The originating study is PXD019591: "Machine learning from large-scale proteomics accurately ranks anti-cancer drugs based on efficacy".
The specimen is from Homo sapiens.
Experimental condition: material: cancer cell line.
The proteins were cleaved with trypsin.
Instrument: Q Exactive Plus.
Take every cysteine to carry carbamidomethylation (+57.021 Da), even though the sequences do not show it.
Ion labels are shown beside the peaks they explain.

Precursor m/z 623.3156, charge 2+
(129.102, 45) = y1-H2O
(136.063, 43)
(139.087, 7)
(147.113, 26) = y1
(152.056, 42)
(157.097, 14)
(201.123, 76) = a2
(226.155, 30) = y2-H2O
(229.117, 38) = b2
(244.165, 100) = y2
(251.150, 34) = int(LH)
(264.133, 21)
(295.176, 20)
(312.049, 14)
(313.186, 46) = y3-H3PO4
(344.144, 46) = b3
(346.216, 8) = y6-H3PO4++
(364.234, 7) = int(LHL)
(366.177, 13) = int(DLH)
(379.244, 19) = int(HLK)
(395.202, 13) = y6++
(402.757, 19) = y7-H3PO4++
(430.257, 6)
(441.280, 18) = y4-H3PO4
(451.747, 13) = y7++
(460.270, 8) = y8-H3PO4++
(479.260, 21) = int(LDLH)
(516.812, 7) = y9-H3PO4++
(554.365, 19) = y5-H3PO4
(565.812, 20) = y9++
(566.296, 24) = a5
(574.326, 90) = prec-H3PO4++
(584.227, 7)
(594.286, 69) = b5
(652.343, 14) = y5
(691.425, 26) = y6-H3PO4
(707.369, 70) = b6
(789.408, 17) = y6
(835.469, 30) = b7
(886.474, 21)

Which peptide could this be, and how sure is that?
DLDLHLKS(ph)PK - confident, 99%

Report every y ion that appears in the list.
y1, y2, y5, y6, y7 and y9.

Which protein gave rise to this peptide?
Neuroblast differentiation-associated protein AHNAK (AHNAK, Q09666), residues 2390 to 2399.

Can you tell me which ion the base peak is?
The m/z 244.165 peak is y2, meaning the last 2 residues (PK), charge 1+.

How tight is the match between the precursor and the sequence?
theoretical_mz=623.3156; error=0.0 ppm.